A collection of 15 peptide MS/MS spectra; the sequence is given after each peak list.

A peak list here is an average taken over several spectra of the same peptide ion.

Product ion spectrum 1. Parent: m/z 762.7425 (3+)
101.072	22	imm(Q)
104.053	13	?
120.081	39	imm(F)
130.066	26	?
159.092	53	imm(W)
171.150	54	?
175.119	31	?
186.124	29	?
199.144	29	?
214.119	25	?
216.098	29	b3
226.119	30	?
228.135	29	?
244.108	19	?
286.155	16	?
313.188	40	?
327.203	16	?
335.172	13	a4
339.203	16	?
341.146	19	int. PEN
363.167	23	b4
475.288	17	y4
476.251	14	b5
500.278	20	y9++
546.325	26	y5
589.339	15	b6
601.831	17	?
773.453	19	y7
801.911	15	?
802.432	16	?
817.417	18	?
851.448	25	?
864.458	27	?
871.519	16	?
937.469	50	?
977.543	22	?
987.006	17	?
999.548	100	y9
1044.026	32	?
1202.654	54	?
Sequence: SGAFILN[+0.9840]VLGWQPENIASQLK 85%
Modified residues: deamidation on N7
Calculated mass: 2285.2056 Da
Share of listed intensity explained: 37%
Order not fixed by the main ion series: S1-A3, N7-Q12, P13-E14, N15-I16, S18-K21

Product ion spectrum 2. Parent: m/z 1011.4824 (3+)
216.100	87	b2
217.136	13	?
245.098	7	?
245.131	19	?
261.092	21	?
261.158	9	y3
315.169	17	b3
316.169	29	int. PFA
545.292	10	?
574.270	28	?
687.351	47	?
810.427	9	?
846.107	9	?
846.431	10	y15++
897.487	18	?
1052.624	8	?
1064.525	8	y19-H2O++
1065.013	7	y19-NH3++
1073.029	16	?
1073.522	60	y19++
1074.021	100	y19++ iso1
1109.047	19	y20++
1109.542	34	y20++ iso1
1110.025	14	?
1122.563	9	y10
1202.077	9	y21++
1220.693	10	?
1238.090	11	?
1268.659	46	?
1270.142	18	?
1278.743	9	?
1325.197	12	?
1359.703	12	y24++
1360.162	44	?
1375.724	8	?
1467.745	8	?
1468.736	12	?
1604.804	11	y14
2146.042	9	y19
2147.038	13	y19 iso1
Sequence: SQVPFAWAPGWNSPQAWN[+0.9840]KFQDEVGGK 90%
Modified residues: deamidation on N18
Calculated mass: 3031.4253 Da
Share of listed intensity explained: 53%
Order not fixed by the main ion series: S1-Q2, P4-A6, P9-N12, P14-W17, N18-V24, G25-K27

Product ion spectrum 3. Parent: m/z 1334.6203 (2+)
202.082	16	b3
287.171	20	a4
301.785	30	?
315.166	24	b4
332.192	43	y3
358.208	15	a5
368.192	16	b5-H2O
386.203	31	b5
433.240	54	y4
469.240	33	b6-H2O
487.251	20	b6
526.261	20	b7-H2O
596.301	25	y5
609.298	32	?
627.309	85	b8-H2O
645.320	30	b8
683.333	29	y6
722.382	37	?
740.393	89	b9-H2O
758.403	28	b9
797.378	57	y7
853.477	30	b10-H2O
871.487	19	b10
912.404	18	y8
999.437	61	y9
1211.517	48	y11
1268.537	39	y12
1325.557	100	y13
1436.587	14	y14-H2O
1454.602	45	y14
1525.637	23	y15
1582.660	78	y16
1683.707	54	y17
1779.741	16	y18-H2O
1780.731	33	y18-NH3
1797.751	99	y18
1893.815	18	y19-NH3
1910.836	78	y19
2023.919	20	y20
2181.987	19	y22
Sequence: SGGLATGTIINTGAEGGPDSDNSYTGQK 99%
Modified residues: none
Calculated mass: 2667.2260 Da
Share of listed intensity explained: 94%
Order not fixed by the main ion series: S1-G3, G7-T8, P18-D19, G26-K28

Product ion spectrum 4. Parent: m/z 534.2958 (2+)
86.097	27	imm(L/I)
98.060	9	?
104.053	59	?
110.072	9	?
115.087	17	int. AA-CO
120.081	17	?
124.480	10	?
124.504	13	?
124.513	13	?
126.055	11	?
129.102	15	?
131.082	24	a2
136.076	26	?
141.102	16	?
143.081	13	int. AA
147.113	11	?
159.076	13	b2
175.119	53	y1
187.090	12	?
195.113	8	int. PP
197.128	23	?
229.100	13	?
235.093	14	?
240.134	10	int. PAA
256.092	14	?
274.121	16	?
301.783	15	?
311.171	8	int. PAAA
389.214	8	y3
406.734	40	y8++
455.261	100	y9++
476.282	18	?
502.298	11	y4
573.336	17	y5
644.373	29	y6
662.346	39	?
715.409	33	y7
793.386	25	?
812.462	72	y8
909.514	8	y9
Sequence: SAPPAAAIVDR 99%
Modified residues: none
Calculated mass: 1066.5771 Da
Share of listed intensity explained: 55%
Order not fixed by the main ion series: S1-A2, V9-D10

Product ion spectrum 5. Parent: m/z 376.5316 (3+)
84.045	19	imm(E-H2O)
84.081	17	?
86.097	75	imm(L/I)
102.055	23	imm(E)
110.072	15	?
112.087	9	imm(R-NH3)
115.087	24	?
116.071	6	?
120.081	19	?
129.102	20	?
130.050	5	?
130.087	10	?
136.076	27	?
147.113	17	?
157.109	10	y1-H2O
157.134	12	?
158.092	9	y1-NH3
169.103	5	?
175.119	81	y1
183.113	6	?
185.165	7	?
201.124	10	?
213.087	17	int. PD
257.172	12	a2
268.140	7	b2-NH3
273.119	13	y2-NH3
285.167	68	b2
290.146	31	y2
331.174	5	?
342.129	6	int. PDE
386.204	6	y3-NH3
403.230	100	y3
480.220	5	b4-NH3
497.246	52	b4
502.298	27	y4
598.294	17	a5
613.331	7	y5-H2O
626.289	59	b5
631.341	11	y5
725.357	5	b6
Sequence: RQPDEVLDR 99%
Modified residues: none
Calculated mass: 1126.5731 Da
Share of listed intensity explained: 77%
Order not fixed by the main ion series: R1-Q2, P3-D4

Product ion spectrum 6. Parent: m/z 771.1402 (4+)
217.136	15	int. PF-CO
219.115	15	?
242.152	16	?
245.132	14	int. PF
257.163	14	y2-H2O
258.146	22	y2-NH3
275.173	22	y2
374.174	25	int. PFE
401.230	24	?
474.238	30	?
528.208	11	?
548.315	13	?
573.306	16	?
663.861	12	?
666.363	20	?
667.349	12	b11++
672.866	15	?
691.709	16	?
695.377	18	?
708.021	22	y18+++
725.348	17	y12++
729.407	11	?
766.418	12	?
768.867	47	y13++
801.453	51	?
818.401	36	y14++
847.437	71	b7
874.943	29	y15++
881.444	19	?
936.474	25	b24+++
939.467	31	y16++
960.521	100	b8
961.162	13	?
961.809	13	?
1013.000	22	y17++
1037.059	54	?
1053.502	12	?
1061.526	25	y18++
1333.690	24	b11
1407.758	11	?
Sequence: SLVERFDIPFELVSHEGLSRNEHDQK 90%
Modified residues: none
Calculated mass: 3080.5316 Da
Share of listed intensity explained: 59%
Order not fixed by the main ion series: S1-D7, H15-D24, Q25-K26

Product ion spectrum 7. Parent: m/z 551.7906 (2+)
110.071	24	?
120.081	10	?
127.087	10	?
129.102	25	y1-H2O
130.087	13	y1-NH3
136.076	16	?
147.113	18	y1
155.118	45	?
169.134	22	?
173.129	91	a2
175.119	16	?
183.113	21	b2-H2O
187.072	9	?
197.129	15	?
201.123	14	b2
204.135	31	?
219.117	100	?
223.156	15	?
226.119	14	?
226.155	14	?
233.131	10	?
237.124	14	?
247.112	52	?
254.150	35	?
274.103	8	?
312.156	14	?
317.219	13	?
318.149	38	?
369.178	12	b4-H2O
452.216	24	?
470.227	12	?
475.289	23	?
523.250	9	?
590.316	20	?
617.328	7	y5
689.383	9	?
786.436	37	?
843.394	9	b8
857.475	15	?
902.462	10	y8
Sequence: SIGEVNQDLK 90%
Modified residues: none
Calculated mass: 1101.5666 Da
Share of listed intensity explained: 25%
Order not fixed by the main ion series: S1-I2, G3-V5, N6-D8

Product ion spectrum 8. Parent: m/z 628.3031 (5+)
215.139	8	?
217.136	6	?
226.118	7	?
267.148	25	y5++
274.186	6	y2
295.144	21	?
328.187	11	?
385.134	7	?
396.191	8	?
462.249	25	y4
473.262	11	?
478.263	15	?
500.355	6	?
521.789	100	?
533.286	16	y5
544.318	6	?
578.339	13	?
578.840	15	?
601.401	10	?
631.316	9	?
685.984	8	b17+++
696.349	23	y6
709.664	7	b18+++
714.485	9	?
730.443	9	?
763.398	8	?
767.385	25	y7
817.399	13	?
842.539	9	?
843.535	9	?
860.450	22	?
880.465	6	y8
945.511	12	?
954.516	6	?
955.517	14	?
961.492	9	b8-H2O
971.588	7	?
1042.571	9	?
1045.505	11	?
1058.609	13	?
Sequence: RRGEVFYARPEFC[+57.0215]TDNGAMIAYAGMVR 90%
Modified residues: carbamidomethylation on C13
Calculated mass: 3136.4793 Da
Share of listed intensity explained: 27%
Order not fixed by the main ion series: R1-G17, G24-M25, V26-R27

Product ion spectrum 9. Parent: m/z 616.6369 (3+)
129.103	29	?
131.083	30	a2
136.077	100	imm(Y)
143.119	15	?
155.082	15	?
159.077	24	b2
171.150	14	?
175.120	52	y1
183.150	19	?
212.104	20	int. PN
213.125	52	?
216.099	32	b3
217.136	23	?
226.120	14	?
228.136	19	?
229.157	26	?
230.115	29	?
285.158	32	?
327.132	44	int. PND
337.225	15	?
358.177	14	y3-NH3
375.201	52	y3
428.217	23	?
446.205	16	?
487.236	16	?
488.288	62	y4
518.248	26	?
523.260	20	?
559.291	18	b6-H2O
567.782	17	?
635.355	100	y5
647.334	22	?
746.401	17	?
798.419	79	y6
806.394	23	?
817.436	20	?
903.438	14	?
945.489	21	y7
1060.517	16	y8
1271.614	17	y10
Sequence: SAGLTFPNDFYFLAER 99%
Modified residues: none
Calculated mass: 1846.8890 Da
Share of listed intensity explained: 57%
Order not fixed by the main ion series: S1-A2, L4-F6, P7-N8, A14-E15

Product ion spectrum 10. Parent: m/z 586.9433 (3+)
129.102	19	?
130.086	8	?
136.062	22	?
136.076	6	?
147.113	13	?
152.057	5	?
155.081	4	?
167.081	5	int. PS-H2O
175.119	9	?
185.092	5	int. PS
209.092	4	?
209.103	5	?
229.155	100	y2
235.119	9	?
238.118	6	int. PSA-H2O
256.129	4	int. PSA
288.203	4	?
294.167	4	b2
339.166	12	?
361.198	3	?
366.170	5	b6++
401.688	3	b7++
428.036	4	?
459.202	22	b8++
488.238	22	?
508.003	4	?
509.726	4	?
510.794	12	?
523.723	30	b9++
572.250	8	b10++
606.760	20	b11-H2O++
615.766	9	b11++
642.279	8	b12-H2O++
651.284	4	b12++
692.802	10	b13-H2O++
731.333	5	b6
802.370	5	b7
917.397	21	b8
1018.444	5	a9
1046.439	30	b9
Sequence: RHGHNEADEPSATQPL 99%
Modified residues: none
Calculated mass: 1757.8081 Da
Share of listed intensity explained: 65%
Order not fixed by the main ion series: R1-H2, G3-E6, T13-Q14, P15-L16

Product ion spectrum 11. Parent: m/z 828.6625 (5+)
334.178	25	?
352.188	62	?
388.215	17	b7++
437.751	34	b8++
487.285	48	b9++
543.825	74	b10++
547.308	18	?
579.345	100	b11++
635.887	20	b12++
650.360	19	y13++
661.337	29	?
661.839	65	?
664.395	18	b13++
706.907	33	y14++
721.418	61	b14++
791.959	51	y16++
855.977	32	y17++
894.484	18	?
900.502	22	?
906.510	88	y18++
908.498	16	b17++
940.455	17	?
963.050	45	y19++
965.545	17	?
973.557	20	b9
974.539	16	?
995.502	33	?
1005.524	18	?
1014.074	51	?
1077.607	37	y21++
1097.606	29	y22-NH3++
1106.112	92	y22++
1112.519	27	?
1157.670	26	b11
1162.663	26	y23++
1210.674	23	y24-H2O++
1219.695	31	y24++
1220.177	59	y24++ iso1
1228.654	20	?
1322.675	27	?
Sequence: RVPHIGDVVLAIGNPYNLGQTITQGIISATGRIGLNPTGR 90%
Modified residues: none
Calculated mass: 4138.2763 Da
Share of listed intensity explained: 68%
Order not fixed by the main ion series: R1-D7, P15-Y16, Q20-T21, G25-I26, S28-R40

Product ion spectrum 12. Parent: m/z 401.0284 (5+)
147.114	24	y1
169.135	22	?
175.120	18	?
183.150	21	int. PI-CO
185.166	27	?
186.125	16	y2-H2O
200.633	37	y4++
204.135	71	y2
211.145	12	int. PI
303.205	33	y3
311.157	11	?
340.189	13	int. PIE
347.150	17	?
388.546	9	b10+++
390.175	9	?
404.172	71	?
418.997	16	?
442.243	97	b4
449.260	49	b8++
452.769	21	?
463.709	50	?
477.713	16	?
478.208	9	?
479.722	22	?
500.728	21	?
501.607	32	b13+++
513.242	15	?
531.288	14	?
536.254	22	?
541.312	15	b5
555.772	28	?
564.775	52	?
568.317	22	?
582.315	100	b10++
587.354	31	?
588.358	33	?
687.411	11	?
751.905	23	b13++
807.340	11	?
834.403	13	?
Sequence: RGLDVKDLEHPIEVPVGK 99%
Modified residues: none
Calculated mass: 2000.1055 Da
Share of listed intensity explained: 49%
Order not fixed by the main ion series: R1-D4, K6-L8, E9-H10, P11-E13

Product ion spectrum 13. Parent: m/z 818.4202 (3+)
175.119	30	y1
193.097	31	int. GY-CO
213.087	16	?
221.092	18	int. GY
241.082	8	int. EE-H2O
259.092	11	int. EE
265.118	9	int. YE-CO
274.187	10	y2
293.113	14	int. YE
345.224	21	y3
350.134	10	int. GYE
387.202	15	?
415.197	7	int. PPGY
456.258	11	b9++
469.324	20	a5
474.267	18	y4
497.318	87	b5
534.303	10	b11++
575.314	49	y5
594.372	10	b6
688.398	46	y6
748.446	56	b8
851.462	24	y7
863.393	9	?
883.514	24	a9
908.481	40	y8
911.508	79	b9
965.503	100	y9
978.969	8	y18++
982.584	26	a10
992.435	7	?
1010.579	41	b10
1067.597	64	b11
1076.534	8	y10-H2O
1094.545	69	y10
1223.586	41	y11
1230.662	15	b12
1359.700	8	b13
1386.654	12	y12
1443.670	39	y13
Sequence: RLVGAPPGYVGYEEGGYLTEAVR 99%
Modified residues: none
Calculated mass: 2452.2387 Da
Share of listed intensity explained: 96%
Order not fixed by the main ion series: R1-A5, P7-G8

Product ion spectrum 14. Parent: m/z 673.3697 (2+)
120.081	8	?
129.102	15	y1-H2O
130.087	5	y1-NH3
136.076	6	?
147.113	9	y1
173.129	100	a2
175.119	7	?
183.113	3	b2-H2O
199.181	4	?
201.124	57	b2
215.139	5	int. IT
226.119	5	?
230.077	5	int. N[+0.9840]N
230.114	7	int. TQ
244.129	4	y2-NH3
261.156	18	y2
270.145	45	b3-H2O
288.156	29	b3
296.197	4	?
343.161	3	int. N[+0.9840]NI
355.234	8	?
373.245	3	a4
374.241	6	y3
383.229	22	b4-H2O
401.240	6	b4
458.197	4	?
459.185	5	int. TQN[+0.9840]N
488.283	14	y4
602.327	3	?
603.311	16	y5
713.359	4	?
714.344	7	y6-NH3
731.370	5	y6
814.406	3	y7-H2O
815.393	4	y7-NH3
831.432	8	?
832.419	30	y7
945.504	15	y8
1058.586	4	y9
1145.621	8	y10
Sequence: SLSLITQN[+0.9840]NINK 90% or SLSLITQNN[+0.9840]INK 5%
Positional isomers that this scan does not fully resolve.
Modified residues: deamidation on N8
Calculated mass: 1344.7249 Da
Share of listed intensity explained: 88%
Order not fixed by the main ion series: S1-L2

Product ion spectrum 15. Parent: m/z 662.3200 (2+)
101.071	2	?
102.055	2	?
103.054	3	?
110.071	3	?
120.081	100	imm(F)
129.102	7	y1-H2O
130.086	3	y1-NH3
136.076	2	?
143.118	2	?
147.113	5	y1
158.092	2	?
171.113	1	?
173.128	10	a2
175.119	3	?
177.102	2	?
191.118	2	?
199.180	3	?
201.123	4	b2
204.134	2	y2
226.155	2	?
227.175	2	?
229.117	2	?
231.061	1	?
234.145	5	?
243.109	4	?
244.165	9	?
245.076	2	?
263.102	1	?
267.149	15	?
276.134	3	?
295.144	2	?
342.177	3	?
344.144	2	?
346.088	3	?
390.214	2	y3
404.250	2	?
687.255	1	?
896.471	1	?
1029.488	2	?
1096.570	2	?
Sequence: SINADNATFWGK 90%
Modified residues: none
Calculated mass: 1322.6255 Da
Share of listed intensity explained: 60%
Order not fixed by the main ion series: S1-I2, N3-F9

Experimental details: Material from Escherichia coli was analysed. Acquired with HCD fragmentation.